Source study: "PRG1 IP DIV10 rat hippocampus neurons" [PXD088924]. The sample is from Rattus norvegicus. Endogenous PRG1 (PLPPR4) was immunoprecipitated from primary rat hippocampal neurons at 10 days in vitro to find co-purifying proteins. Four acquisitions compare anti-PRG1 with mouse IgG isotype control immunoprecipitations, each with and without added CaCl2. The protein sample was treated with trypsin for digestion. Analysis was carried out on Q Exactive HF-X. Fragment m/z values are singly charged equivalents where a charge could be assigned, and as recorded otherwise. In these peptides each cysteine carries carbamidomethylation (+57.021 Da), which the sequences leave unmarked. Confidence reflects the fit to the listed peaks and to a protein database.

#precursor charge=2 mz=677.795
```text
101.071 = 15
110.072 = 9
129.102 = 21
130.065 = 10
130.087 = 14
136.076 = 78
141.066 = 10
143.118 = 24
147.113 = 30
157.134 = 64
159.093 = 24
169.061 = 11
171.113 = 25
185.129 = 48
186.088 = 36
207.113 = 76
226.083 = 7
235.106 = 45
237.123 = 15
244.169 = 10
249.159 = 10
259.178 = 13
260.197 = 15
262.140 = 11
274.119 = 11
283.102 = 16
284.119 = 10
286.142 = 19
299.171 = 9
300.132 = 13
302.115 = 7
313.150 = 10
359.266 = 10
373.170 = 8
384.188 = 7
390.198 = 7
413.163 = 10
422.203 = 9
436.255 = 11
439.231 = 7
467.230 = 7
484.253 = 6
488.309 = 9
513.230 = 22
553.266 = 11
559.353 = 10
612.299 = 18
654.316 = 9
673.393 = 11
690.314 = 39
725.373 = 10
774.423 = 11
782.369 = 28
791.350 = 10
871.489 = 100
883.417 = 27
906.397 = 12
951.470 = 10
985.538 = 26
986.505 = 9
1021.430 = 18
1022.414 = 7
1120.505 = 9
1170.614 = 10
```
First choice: AYVDDTPADEMK, almost certain, 99%
Modifications: none
Chemical formula: C57H87N13O23S
Calculated monoisotopic mass: 1353.5758 Da
Bonds covered: 6 of 11
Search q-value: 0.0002
Measured neutral mass: 1353.575 Da
Order not fixed by the main ion series: A1-Y2, P7-M11
Assigned peaks:
mz,ion
129.102,y1-H2O
130.087,y1-NH3
136.076,imm. Y
147.113,y1
207.113,a2
235.106,b2
690.314,y6
791.350,y7
906.397,y8
1021.430,y9
1120.505,y10